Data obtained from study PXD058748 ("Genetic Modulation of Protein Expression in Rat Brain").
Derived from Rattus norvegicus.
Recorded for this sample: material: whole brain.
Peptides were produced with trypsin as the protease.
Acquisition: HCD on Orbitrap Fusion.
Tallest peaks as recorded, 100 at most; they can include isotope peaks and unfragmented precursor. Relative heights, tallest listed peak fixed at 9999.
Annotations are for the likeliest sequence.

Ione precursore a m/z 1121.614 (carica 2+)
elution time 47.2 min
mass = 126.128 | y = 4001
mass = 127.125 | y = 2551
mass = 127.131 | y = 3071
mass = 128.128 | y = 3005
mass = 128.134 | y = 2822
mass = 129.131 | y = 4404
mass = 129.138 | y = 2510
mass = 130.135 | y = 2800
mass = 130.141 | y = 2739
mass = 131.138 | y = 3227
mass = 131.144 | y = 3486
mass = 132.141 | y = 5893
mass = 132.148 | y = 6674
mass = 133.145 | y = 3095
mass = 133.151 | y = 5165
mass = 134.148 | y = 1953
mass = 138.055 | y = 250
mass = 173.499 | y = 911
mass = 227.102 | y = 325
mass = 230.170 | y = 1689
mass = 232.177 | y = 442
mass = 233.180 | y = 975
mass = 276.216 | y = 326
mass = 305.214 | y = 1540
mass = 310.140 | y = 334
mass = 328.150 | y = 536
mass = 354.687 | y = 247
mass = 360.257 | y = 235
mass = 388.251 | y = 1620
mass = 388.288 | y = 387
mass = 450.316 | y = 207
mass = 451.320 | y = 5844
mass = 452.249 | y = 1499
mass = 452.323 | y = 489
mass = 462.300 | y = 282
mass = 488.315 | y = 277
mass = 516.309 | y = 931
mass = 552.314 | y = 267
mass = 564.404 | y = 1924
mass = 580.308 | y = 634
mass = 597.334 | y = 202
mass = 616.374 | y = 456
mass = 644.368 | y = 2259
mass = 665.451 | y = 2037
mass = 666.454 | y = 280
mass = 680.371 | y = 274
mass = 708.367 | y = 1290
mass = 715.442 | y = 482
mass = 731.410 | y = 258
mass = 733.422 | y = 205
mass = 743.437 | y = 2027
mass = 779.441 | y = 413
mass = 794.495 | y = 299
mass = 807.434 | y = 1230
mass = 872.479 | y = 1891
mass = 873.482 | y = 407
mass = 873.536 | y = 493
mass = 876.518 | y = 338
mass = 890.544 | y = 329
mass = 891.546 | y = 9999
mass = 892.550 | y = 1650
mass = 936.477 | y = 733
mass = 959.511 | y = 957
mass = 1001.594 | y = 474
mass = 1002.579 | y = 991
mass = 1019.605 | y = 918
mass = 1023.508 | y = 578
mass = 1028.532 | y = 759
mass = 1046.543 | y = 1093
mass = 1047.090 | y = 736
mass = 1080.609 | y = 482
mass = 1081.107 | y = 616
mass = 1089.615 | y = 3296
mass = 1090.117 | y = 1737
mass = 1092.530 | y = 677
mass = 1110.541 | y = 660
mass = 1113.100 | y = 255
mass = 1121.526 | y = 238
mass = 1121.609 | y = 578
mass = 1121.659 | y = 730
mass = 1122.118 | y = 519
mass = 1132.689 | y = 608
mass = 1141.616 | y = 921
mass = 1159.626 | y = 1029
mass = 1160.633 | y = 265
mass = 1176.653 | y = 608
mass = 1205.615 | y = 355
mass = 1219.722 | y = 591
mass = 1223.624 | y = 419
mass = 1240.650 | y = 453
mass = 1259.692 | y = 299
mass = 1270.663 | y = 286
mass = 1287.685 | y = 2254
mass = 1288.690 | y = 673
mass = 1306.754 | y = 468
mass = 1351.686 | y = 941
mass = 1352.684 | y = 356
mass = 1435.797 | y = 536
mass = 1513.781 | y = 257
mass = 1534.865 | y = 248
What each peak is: 126.13 reporter ion, 127.13 reporter ion, 127.13 reporter ion, 128.13 reporter ion, 128.13 reporter ion, 129.13 reporter ion, 129.14 reporter ion, 130.14 reporter ion, 130.14 reporter ion, 131.14 reporter ion, 131.14 reporter ion, 132.14 reporter ion, 132.15 reporter ion, 133.15 reporter ion, 133.15 reporter ion, 134.15 reporter ion, 227.10 internal PE, 305.21 cleaved tag, 310.14 internal PET-H2O, 328.15 internal PET, 451.32 y_1, 452.25 b_1, 452.32 y_1 13C, 516.31 b_2-CH4SO, 552.31 a_2, 564.40 y_2, 580.31 b_2, 644.37 b_3-CH4SO, 665.45 y_3, 666.45 y_3 13C, 680.37 a_3, 708.37 b_3, 743.44 b_4-CH4SO, 779.44 a_4, 794.50 y_4, 807.43 b_4, 872.48 b_5-CH4SO, 873.48 b_5-CH4SO 13C, 873.54 y_5-H2O, 891.55 y_5, 892.55 y_5 13C, 936.48 b_5, 959.51 b_6-CH4SO, 1001.59 y_6-H2O, 1002.58 y_6-NH3, 1019.61 y_6, 1023.51 b_6, 1046.54 b_7-CH4SO, 1089.62 prec-CH4SO++, 1090.12 prec-CH4SO++ 13C, 1092.53 b_7-H2O, 1110.54 b_7, 1113.10 prec-NH3++, 1121.61 prec++, 1122.12 prec++ 13C, 1132.69 y_7, 1159.63 b_8-CH4SO, 1160.63 b_8-CH4SO 13C, 1205.62 b_8-H2O, 1219.72 y_8, 1223.62 b_8, 1287.69 b_9-CH4SO, 1288.69 b_9-CH4SO 13C, 1306.75 y_9, 1351.69 b_9, 1352.68 b_9 13C, 1435.80 y_10, 1513.78 b_11-CH4SO, 1534.87 y_11
Sequence: (+304.21)-M(+15.99)QQVESSLQPETLK(+304.21) (confidence 0.99)
Mods: a TMTpro tag on the N-terminus, oxidation on M1 and a TMTpro tag on K14
Formula: C84[13C]14H166N20[15N]4O32S
Bonds covered: 13 of 13
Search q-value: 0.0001
Measured neutral mass: 2241.213 Da